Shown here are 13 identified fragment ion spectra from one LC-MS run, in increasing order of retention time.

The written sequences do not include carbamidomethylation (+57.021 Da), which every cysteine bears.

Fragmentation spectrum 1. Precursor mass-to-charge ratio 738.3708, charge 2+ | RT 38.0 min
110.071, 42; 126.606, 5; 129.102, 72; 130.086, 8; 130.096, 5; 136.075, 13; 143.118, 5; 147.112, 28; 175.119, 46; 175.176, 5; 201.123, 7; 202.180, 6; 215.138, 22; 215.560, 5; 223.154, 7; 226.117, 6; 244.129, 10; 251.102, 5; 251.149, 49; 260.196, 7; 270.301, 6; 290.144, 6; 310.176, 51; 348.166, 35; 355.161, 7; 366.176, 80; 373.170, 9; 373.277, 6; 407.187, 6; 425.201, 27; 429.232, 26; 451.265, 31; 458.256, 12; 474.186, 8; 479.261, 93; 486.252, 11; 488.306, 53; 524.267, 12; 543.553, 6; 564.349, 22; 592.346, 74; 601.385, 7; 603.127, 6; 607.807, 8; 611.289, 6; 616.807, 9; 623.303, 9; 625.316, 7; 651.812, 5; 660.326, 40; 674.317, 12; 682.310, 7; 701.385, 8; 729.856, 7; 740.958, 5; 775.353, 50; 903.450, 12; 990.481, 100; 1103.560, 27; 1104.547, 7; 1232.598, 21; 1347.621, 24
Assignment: KDEISKDLEQDR (confidence 99%)
PTMs: none; Chemical formula: C60H102N18O25; Theoretical neutral mass: 1474.7264 Da; From protein: SLC30A9 (MEDL_33499, A0A8S3SGS2); Position in protein: 483-494; Organism: Mytilus edulis
Interpreted peaks:
- y1, 175.12
- y2, 290.14
- y5, 660.33
- y6, 775.35
- y7, 903.45
- y8, 990.48
- y9, 1103.56
- y10, 1232.60
- y10 2+, 616.81
- y11, 1347.62
- y11 2+, 674.32
- b2, 244.13
- b3, 373.17
- b4, 486.25
- b6, 701.39
- y10-H2O 2+, 607.81
- b2-H2O, 226.12
- b3-H2O, 355.16
- a4, 458.26
- p-NH3 2+, 729.86

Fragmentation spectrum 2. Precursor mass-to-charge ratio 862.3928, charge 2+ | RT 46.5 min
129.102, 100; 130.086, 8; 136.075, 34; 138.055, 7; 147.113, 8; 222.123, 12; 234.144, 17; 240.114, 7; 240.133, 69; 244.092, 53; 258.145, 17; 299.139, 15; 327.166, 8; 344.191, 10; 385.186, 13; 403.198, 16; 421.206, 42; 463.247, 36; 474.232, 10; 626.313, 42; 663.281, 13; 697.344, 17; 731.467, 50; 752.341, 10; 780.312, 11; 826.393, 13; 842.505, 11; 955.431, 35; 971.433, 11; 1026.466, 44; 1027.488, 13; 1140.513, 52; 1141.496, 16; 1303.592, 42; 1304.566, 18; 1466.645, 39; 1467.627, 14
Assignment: EKYYNAEEAYTQSK (confidence 99%)
PTMs: none; Chemical formula: C76H110N18O28; Theoretical neutral mass: 1722.7737 Da; From protein: RDH12 (MEDL_38747, A0A8S3T1H4); Position in protein: 87-100; Organism: Mytilus edulis
Interpreted peaks:
- y1, 147.11
- y2, 234.14
- y4, 463.25
- y5, 626.31
- y6, 697.34
- y7, 826.39
- y8, 955.43
- y9, 1026.47
- y10, 1140.51
- y11, 1303.59
- y12, 1466.65
- b2, 258.15
- b3, 421.21
- y1-H2O, 129.10
- y1-NH3, 130.09
- y3-H2O, 344.19
- b2-H2O, 240.13
- b3-H2O, 403.20
- imm Y, 136.08

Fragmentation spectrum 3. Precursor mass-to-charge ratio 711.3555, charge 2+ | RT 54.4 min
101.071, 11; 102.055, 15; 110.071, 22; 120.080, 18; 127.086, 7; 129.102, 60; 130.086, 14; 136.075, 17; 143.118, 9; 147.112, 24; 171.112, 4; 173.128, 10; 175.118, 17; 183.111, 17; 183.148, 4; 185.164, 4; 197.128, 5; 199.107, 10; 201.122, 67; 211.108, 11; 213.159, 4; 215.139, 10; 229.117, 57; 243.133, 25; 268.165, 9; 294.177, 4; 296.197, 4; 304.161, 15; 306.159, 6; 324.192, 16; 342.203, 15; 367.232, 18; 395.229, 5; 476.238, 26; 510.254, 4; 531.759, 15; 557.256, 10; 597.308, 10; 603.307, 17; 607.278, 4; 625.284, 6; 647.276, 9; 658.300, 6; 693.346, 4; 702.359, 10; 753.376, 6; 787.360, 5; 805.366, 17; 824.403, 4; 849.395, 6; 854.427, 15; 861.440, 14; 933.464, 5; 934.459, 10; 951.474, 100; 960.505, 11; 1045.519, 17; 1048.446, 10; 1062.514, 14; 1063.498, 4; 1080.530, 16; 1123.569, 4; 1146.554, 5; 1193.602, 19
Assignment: EVLEPTKDDTFK (confidence 90%)
PTMs: none; Chemical formula: C63H100N14O23; Theoretical neutral mass: 1420.7086 Da; From protein: NBR1 (MEDL_39668, A0A8S3T7U4); Position in protein: 345-356; Organism: Mytilus edulis
Interpreted peaks:
- y1, 147.11
- y2, 294.18
- y3, 395.23
- y4, 510.25
- y5, 625.28
- y6, 753.38
- y7, 854.43
- y8, 951.47
- y8 2+, 476.24
- y9, 1080.53
- y10, 1193.60
- y10 2+, 597.31
- b2, 229.12
- b3, 342.20
- y1-H2O, 129.10
- y1-NH3, 130.09
- y5-H2O, 607.28
- y8-H2O, 933.46
- y8-NH3, 934.46
- y9-H2O, 1062.51
- y9-NH3, 1063.50
- y9-H2O 2+, 531.76
- b2-H2O, 211.11
- b3-H2O, 324.19
- a1, 102.06
- a2, 201.12
- p-H2O 2+, 702.36
- int(PT-CO), 171.11
- int(VL-CO), 185.16
- int(PT), 199.11
- int(VL), 213.16
- int(LE-CO), 215.14
- int(LE), 243.13
- int(PTKDD), 557.26
- int(PTKDDT), 658.30
- imm F, 120.08

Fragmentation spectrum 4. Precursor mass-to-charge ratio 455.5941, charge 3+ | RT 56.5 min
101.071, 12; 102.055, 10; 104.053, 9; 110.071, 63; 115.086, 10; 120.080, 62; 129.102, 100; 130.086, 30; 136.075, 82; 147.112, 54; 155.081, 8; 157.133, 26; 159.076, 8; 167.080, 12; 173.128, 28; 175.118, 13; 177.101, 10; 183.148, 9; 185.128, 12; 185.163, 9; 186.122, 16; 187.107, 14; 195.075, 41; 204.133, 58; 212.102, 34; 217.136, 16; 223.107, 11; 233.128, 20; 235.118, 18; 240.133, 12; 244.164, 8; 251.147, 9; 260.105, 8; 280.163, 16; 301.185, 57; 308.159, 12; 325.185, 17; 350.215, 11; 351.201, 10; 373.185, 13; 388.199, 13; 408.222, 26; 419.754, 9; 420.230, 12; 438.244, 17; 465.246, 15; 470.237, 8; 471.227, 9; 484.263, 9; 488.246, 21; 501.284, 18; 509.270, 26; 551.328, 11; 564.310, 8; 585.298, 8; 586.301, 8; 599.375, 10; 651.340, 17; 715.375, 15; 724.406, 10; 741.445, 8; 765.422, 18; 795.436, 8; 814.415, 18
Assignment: KQMIVDVLHPGK (confidence 99%)
PTMs: none; Chemical formula: C61H105N17O16S; Theoretical neutral mass: 1363.7646 Da; From protein: 40S ribosomal protein S24 (MEDL_55825, A0A8S3UIK7); Position in protein: 45-56; Organism: Mytilus edulis
Interpreted peaks:
- y1, 147.11
- y2, 204.13
- y3, 301.19
- y4, 438.24
- y5, 551.33
- y7, 765.42
- b3, 388.20
- b4, 501.28
- b4 2+, 251.15
- b6, 715.38
- y1-H2O, 129.10
- y1-NH3, 130.09
- y2-H2O, 186.12
- y2-NH3, 187.11
- y4-H2O, 420.23
- b2-NH3, 240.13
- b2-H2O 2+, 120.08
- int(VLH), 350.22
- int(QMI), 373.19
- int(DVLH), 465.25
- imm Q, 101.07
- imm M, 104.05
- imm H, 110.07

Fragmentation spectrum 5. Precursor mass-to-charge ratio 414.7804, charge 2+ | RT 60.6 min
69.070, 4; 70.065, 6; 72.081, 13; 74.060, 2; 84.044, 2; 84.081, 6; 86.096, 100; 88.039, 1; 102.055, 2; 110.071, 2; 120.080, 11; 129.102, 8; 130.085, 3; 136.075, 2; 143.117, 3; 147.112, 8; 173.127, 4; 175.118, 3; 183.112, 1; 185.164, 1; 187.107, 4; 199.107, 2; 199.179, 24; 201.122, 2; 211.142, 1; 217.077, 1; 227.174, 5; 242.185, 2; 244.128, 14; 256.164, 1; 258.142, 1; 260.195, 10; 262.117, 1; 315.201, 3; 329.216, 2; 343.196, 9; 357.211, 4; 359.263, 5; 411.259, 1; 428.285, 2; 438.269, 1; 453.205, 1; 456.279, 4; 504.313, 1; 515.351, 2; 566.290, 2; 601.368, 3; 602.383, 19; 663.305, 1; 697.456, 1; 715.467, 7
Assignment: ILSGVVLK (confidence 99%)
PTMs: none; Chemical formula: C39H73N9O10; Theoretical neutral mass: 827.5480 Da; From protein: Small ribosomal subunit protein uS17 (MEDL_13170, A0A8S3QVD1); Position in protein: 67-74; Organism: Mytilus edulis
Interpreted peaks:
- y1, 147.11
- y2, 260.20
- y3, 359.26
- y5, 515.35
- y6, 602.38
- y7, 715.47
- b2, 227.17
- y1-H2O, 129.10
- y1-NH3, 130.09
- y2-H2O, 242.19
- y7-H2O, 697.46
- a2, 199.18
- int(LS-CO), 173.13
- int(LS-H2O), 183.11
- int(LS), 201.12
- int(SGV), 244.13
- int(GVV), 256.16
- int(LSG), 258.14
- int(SGVV), 343.20
- int(LSGV), 357.21
- imm V, 72.08
- imm K-NH3, 84.08
- imm L/I, 86.10

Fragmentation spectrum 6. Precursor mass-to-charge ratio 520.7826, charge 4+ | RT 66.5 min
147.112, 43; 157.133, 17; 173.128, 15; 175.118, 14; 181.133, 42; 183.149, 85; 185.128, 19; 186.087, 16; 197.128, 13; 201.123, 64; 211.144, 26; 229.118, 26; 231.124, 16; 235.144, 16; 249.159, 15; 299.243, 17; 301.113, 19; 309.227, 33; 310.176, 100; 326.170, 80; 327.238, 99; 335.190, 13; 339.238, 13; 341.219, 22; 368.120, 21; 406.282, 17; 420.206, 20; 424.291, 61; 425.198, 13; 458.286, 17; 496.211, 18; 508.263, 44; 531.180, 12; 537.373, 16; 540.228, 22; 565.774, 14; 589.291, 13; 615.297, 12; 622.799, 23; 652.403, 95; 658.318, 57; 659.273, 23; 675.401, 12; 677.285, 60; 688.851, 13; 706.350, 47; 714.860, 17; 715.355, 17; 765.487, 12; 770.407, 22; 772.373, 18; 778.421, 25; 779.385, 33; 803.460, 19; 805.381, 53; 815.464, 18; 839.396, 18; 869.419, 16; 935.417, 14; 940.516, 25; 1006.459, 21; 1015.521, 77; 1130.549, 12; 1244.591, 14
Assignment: KVVPIDIANDPIKHDDYK (confidence 99%)
PTMs: none; Chemical formula: C94H150N24O29; Theoretical neutral mass: 2079.1001 Da; From protein: Phosphatidylinositol transfer protein N-terminal domain-containing protein (MEDL_17288, A0A8S3R4W8); Position in protein: 156-173; Organism: Mytilus edulis
Interpreted peaks:
- y1, 147.11
- y2, 310.18
- y3, 425.20
- y4, 540.23
- y5, 677.29
- y6, 805.38
- y8, 1015.52
- y8 2+, 508.26
- y9, 1130.55
- y9 2+, 565.77
- y10, 1244.59
- y10 2+, 622.80
- y11 2+, 658.32
- y12 2+, 714.86
- y13 2+, 772.37
- b3, 327.24
- b4, 424.29
- b5, 537.37
- b6, 652.40
- b7, 765.49
- y5-H2O, 659.27
- y12-NH3 2+, 706.35
- b2-NH3, 211.14
- b3-H2O, 309.23
- b4-H2O, 406.28
- a3, 299.24
- int(IA-CO), 157.13
- int(IA), 185.13
- int(AN), 186.09
- int(VP), 197.13
- int(ID-CO), 201.12
- int(ID), 229.12
- int(AND), 301.11
- int(PID), 326.17
- int(PIK), 339.24
- int(HDD), 368.12
- int(HDDY), 531.18

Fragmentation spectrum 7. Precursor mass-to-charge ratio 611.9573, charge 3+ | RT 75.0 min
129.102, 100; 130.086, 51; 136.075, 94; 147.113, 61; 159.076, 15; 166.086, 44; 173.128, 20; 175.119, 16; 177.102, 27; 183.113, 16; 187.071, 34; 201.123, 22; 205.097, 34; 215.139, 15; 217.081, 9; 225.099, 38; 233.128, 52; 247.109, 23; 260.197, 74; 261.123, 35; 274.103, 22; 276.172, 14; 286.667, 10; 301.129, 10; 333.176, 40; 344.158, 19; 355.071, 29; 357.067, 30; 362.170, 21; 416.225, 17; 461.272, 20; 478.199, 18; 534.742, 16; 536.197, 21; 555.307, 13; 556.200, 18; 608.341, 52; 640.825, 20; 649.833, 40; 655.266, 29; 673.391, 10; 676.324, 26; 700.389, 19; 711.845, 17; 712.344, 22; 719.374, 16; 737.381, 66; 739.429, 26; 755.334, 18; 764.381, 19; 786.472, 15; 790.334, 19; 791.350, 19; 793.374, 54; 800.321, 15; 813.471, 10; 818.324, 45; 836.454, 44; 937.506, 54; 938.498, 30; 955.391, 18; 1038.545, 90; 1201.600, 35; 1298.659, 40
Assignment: FGESDPYTTVEFKGEK (confidence 99%)
PTMs: none; Chemical formula: C83H120N18O29; Theoretical neutral mass: 1832.8469 Da
Interpreted peaks:
- y1, 147.11
- y3, 333.18
- y4, 461.27
- y5, 608.34
- y6, 737.38
- y7, 836.45
- y9, 1038.55
- y10, 1201.60
- y11, 1298.66
- y11 2+, 649.83
- b2, 205.10
- b5, 536.20
- y1-H2O, 129.10
- y1-NH3, 130.09
- y6-H2O, 719.37
- y11-H2O 2+, 640.83
- a2, 177.10
- int(GE-CO), 159.08
- int(TV-CO), 173.13
- int(TV-H2O), 183.11
- int(GE), 187.07
- int(TV), 201.12
- int(ES), 217.08
- int(PY-CO), 233.13
- int(PY), 261.12
- int(GES), 274.10
- int(FK), 276.17
- int(PYT-H2O), 344.16
- int(PYT), 362.17
- imm Y, 136.08

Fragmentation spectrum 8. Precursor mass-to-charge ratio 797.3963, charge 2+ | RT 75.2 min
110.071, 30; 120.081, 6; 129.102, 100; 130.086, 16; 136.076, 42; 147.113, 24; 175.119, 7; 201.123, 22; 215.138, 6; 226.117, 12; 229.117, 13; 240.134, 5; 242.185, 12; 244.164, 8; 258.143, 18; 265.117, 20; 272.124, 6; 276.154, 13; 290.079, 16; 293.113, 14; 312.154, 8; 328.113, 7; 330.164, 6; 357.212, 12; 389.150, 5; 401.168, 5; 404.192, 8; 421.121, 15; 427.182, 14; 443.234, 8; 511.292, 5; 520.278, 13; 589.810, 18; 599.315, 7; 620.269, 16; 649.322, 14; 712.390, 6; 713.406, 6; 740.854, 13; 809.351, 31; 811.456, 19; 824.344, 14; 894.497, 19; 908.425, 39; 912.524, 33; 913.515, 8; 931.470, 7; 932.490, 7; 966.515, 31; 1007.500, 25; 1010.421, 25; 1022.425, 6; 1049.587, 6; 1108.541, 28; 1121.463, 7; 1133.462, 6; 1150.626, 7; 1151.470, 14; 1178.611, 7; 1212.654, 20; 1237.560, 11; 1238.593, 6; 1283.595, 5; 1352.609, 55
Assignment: LKDETVVCEMIEK (confidence 99%)
PTMs: only the fixed ones; Chemical formula: C67H116N16O24S2; Theoretical neutral mass: 1592.7790 Da
Interpreted peaks:
- y1, 147.11
- y2, 276.15
- y4, 520.28
- y5, 649.32
- y6, 809.35
- y7, 908.43
- y8, 1007.50
- y9, 1108.54
- y10, 1237.56
- y11, 1352.61
- y12 2+, 740.85
- b2, 242.19
- b3, 357.21
- y1-H2O, 129.10
- y1-NH3, 130.09
- y2-H2O, 258.14
- int(ETV-H2O), 312.15
- int(ETV), 330.16
- int(VCE), 389.15
- int(CEM), 421.12

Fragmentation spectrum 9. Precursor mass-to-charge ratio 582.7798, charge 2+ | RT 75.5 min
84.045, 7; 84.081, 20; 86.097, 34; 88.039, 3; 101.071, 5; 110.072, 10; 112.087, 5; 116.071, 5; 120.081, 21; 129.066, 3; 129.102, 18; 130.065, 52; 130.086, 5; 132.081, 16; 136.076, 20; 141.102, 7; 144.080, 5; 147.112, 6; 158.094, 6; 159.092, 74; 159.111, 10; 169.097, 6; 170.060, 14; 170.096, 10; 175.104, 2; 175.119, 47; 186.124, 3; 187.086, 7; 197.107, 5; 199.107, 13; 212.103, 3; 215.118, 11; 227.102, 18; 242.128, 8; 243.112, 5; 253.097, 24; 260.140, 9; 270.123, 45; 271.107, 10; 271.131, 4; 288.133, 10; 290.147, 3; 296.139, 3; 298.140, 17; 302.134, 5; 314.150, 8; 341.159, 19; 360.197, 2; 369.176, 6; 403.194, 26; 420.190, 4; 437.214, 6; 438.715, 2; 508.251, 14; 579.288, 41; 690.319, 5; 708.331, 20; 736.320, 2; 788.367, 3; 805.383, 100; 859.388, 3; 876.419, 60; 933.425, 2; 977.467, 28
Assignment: WTAPEAAFDR isolated at M+1 (confidence 90%)
PTMs: none; Chemical formula: C53H74N14O16; Theoretical neutral mass: 1162.5407 Da
Interpreted peaks:
- y1, 175.12
- y2, 290.15
- y3, 437.21
- y4, 508.25
- y5, 579.29
- y6, 708.33
- y7, 805.38
- y7 2+, 403.19
- y8, 876.42
- y8 2+, 438.72
- y9, 977.47
- b2, 288.13
- y1-NH3, 158.09
- y3-NH3, 420.19
- y6-H2O, 690.32
- y8-NH3, 859.39
- b2-H2O, 270.12
- b3-H2O, 341.16
- a2, 260.14
- int(AP-CO), 141.10
- int(AP), 169.10
- int(PE-CO), 199.11
- int(PE), 227.10
- int(APE), 298.14
- int(APEA), 369.18
- imm E-H2O, 84.05
- imm D, 88.04
- imm R-NH3, 112.09
- imm F, 120.08
- imm W, 159.09

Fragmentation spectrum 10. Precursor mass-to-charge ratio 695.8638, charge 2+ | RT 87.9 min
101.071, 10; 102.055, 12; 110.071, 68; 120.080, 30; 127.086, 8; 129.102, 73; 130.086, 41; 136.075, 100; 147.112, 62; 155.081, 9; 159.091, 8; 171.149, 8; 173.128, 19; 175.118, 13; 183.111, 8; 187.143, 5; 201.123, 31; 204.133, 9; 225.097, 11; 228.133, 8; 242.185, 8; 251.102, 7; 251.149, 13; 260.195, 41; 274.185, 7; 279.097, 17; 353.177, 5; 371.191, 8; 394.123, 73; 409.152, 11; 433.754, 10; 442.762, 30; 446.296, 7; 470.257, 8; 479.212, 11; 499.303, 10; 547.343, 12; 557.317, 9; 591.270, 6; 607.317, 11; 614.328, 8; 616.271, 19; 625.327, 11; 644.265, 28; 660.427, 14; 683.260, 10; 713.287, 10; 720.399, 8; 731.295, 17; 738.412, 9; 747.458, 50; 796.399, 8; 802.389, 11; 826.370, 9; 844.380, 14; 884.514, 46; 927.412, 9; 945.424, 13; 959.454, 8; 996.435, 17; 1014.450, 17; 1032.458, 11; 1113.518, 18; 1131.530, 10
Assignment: YDDIHSLTSVLK (confidence 99%)
PTMs: none; Chemical formula: C62H99N15O21; Theoretical neutral mass: 1389.7140 Da; From protein: Beta-chimaerin (MEDL_15846, A0A8S3R277); Position in protein: 356-367; Organism: Mytilus edulis
Interpreted peaks:
- y1, 147.11
- y2, 260.20
- y4, 446.30
- y5, 547.34
- y6, 660.43
- y7, 747.46
- y8, 884.51
- y8 2+, 442.76
- y9 2+, 499.30
- y11 2+, 614.33
- b2, 279.10
- b3, 394.12
- b5, 644.27
- b6, 731.30
- b7, 844.38
- b8, 945.42
- b9, 1032.46
- b10, 1131.53
- y1-H2O, 129.10
- y1-NH3, 130.09
- y2-H2O, 242.19
- y8-H2O 2+, 433.75
- b6-H2O, 713.29
- b7-H2O, 826.37
- b8-H2O, 927.41
- b9-H2O, 1014.45
- b10-H2O, 1113.52
- a2, 251.10
- a5, 616.27
- int(SL-CO), 173.13
- int(SL-H2O), 183.11
- int(SL), 201.12
- int(HS), 225.10
- int(IH), 251.15
- imm H, 110.07
- imm Y, 136.08

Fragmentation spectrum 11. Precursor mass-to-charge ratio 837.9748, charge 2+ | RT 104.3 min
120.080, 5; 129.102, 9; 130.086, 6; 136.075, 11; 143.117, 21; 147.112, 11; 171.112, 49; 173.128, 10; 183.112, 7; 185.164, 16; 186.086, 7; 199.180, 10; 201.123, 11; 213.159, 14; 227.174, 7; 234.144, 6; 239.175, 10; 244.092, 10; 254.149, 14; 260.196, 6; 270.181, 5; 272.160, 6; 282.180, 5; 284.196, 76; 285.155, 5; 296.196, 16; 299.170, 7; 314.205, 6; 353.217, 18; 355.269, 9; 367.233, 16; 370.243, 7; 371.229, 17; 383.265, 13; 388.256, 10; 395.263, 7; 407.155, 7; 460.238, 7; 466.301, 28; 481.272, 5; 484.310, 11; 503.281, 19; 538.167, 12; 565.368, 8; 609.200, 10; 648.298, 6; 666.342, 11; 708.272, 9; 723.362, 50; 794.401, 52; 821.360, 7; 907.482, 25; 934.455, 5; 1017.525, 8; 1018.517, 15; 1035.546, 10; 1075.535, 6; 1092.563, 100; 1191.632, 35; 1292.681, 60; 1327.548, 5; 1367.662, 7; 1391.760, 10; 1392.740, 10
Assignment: AVLVTVGQLAGYDQIK (confidence 99%)
PTMs: none; Chemical formula: C76H127N19O23; Theoretical neutral mass: 1673.9352 Da; From protein: Protein HID1,Mitochondrial dicarboxylate carrier,Mitochondrial dicarboxylate transporter (MEDL_43904, A0A8S3TBQ1); Position in protein: 172-187; Organism: Mytilus edulis
Interpreted peaks:
- y1, 147.11
- y2, 260.20
- y3, 388.26
- y4, 503.28
- y5, 666.34
- y6, 723.36
- y7, 794.40
- y8, 907.48
- y9, 1035.55
- y10, 1092.56
- y11, 1191.63
- y12, 1292.68
- y13, 1391.76
- b2, 171.11
- b3, 284.20
- b4, 383.27
- b5, 484.31
- y1-H2O, 129.10
- y1-NH3, 130.09
- y3-H2O, 370.24
- y3-NH3, 371.23
- y9-H2O, 1017.53
- y9-NH3, 1018.52
- y10-NH3, 1075.54
- b5-H2O, 466.30
- b6-H2O, 565.37
- a2, 143.12
- a4, 355.27
- int(VT-CO), 173.13
- int(VT-H2O), 183.11
- int(VL-CO), 185.16
- int(GQ), 186.09
- int(VT), 201.12
- int(VL), 213.16
- int(DQ), 244.09
- int(VGQ), 285.16
- int(LVT-H2O), 296.20
- int(GQL), 299.17
- int(LVT), 314.21
- int(YDQ), 407.16
- imm Y, 136.08

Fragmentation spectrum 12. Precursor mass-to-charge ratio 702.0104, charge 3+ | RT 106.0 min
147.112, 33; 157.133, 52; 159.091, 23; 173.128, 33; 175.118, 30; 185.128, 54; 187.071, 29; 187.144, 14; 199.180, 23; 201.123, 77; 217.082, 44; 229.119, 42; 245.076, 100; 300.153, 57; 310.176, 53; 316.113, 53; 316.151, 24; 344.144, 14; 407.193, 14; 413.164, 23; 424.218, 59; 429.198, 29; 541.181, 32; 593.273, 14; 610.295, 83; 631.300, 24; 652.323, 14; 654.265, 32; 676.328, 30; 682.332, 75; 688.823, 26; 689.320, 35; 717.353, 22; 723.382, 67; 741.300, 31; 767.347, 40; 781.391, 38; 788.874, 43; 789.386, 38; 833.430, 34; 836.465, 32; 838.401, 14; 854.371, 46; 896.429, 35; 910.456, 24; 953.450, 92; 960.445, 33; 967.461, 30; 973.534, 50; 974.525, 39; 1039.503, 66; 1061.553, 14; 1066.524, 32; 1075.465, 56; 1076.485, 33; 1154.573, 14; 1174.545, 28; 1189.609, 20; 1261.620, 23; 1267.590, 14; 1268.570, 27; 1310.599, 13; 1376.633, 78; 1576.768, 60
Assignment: IADEVSIDCQHLLWNYK (confidence 99%)
PTMs: only the fixed ones; Chemical formula: C94H142N24O29S; Theoretical neutral mass: 2103.0095 Da; From protein: GLG1 (MEDL_68491, A0A8S3VGQ8); Position in protein: 263-279; Organism: Mytilus edulis
Interpreted peaks:
- y1, 147.11
- y2, 310.18
- y3, 424.22
- y4, 610.30
- y5, 723.38
- y6, 836.47
- y7, 973.53
- y9, 1261.62
- y9 2+, 631.30
- y10, 1376.63
- y10 2+, 688.82
- y12, 1576.77
- y12 2+, 788.87
- y13 2+, 838.40
- y15 2+, 960.45
- b2, 185.13
- b3, 300.15
- b4, 429.20
- b11, 1268.57
- y3-NH3, 407.19
- y4-NH3, 593.27
- b12-H2O 2+, 682.33
- a2, 157.13
- int(SI-CO), 173.13
- int(AD), 187.07
- int(SI), 201.12
- int(DE-CO), 217.08
- int(EV), 229.12
- int(DE), 245.08
- int(ADE), 316.11
- int(EVS), 316.15
- int(DEV), 344.14
- int(DCQH), 541.18
- imm W, 159.09
- y10 2+ 13C, 689.32

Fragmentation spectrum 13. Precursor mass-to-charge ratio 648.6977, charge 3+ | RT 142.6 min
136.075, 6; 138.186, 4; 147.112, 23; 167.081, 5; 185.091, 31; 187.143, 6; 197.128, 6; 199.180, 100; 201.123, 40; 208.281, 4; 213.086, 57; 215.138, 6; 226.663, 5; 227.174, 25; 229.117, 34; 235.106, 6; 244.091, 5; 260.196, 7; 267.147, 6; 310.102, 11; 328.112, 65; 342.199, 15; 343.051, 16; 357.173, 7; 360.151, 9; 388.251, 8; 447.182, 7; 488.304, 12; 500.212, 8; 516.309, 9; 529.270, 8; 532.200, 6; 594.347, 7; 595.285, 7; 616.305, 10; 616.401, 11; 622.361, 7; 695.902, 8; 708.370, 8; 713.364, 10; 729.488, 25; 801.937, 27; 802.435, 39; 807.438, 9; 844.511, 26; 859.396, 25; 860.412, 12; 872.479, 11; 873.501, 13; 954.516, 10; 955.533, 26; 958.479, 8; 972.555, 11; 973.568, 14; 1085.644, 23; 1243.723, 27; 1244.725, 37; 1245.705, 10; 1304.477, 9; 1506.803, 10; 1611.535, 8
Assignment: LIDPDFGTLQDLKDLIK (confidence 99%)
PTMs: none; Chemical formula: C89H146N20O28; Theoretical neutral mass: 1943.0615 Da; From protein: SLC3A1 (MEDL_23333, A0A8S3RII7); Position in protein: 171-187; Organism: Mytilus edulis
Interpreted peaks:
- y1, 147.11
- y2, 260.20
- y3 2+, 187.14
- y4, 488.30
- y5, 616.40
- y6, 729.49
- y7, 844.51
- y8, 972.56
- y9, 1085.64
- y11, 1243.72
- y11 2+, 622.36
- y12 2+, 695.90
- y14 2+, 801.94
- b2, 227.17
- b3, 342.20
- y8-NH3, 955.53
- a2, 199.18
- int(DPD), 328.11
- int(LQD), 357.17
- int(PDF), 360.15
- y14 2+ 13C, 802.44
- y11 13C, 1244.73

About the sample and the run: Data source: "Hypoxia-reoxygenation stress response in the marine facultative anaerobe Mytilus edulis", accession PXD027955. Source species: Mytilus edulis. Conditions of this sample: material: digestive gland mitochondria; extract: phosphoprotein enrichment; treatment: hypoxia-reoxygenation (10 min anoxia, 15 min reoxygenation). Protease for the digest: trypsin. MS used: Q Exactive.